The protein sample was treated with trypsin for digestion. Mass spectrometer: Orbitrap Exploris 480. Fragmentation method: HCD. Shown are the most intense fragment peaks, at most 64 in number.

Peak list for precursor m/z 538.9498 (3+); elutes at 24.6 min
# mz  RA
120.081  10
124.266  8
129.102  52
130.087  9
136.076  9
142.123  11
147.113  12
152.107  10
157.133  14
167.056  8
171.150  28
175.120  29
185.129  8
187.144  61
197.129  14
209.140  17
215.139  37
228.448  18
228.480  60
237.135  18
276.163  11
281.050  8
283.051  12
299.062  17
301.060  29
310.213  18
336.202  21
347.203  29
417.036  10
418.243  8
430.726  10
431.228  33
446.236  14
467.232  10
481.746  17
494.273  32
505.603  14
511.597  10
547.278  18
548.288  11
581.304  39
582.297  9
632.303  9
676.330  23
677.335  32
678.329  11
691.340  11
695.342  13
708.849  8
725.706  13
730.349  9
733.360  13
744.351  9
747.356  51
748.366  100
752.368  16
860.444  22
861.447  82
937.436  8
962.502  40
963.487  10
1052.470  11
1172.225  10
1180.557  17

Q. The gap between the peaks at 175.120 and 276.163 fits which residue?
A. The gap is 101.043, which matches threonine (T), residue mass 101.048.

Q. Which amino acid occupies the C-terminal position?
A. Arginine, symbol R.

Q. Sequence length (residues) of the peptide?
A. Residue count: 15.

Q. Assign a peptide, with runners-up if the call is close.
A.
- VVHVKDANGNSFATR (prob. 0.99)

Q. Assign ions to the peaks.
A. 175.120 y1, 276.163 y2, 347.203 y3, 494.273 y4, 581.304 y5, 695.342 y6, 752.368 y7, 937.436 y9, 1052.470 y10, 1180.557 y11, 708.849 y13^2, 336.202 b3, 677.335 y6-18, 678.329 y6-17, 171.150 a2, 120.081 imm F

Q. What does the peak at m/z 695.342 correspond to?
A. That peak, m/z 695.342, is y6: the last 6 residues (NSFATR), charge 1+.

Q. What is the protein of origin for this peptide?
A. Small ribosomal subunit protein eS4, X isoform (RPS4X, P62701), residues 207 to 221; number of other genes with the same peptide: 2.